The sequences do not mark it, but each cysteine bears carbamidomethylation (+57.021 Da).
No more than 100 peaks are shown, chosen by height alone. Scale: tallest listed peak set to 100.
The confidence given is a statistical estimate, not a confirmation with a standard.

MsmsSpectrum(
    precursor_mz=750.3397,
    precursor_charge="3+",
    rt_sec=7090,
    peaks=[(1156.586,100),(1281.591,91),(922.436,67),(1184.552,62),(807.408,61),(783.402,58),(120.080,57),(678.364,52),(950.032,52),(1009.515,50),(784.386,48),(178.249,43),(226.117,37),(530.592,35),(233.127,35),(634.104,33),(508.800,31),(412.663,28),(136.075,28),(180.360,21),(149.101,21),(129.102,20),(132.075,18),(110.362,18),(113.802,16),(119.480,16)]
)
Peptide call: NYMTQQMAPYVDEFIENR - 0.90
PTMs: none
Calculated monoisotopic mass: 2247.9929 Da
Mass error: +1.9 ppm
Matched intensity: 24%
Stretches of unproven order: N1-V11, F14-R18
Peak assignments: 120.080: F immonium, 136.075: Y immonium, 678.364: y5, 807.408: y6, 922.436: y7

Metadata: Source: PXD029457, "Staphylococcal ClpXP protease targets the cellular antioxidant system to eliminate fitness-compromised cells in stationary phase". Organism(s): Staphylococcus aureus. Cleavage enzyme: trypsin. Tandem mass spectra were obtained on Orbitrap Fusion Lumos.